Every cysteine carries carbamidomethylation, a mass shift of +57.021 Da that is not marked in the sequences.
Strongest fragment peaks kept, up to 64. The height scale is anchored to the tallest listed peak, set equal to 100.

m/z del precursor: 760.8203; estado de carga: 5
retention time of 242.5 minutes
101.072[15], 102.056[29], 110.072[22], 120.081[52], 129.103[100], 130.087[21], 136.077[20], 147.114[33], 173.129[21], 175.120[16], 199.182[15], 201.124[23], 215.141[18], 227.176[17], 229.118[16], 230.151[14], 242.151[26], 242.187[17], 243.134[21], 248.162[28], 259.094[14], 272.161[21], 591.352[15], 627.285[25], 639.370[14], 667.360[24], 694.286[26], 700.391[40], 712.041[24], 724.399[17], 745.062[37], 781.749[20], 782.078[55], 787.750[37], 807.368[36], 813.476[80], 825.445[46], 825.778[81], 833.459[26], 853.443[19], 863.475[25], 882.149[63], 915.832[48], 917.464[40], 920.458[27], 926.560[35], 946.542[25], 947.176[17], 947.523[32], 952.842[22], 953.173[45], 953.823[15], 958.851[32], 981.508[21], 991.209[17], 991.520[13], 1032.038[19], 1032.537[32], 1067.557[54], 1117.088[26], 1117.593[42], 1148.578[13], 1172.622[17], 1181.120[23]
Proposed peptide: LKTVEELLETGLIQVATKEEELNAIRTENSSLTK
Reliability: strong, 90%
Could also be: none close
Modified residues: none | Formula: C164H283N43O59 | Calculated mass: 3799.0466 Da | Precursor error: +4.9 ppm | Share of listed intensity explained: 66% | Cleavages seen: 16 of 33 | Source protein: Kinectin (KTN1, Q86UP2) | Order not shown by the fragments: L1-K2, T3-E6, G11-L12, E19-L22, N23-L32
Fragment assignments: 101.07 is Q immonium, 102.06 is E immonium, 129.10 is y1-H2O, 130.09 is y1-NH3, 147.11 is y1, 173.13 is int(TV-CO), 199.18 is int(LL-CO), 201.12 is int(TV), 215.14 is int(LT), 227.18 is int(LL), 229.12 is int(VE), 230.15 is y2-H2O, 242.15 is int(IQ), 242.19 is b2, 243.13 is int(EL), 248.16 is y2, 259.09 is int(EE), 272.16 is int(TGL), 667.36 is y12^2+, 700.39 is b6, 712.04 is y19^3+, 745.06 is y20^3+, 787.75 is y21^3+, 813.48 is b7, 825.45 is y22^3+, 825.78 is y22^3+ isotope, 882.15 is y24^3+, 915.83 is y25^3+, 917.46 is y16^2+, 926.56 is b8, 958.85 is y26^3+, 981.51 is y17^2+, 1032.04 is y18^2+, 1032.54 is y18^2+ isotope, 1067.56 is y19^2+, 1117.09 is y20^2+, 1117.59 is y20^2+ isotope, 1181.12 is y21^2+

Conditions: This sample is of Homo sapiens origin. Experimental condition: material: cell line; strain: IOSE397. The digesting enzyme was trypsin. These are HCD spectra.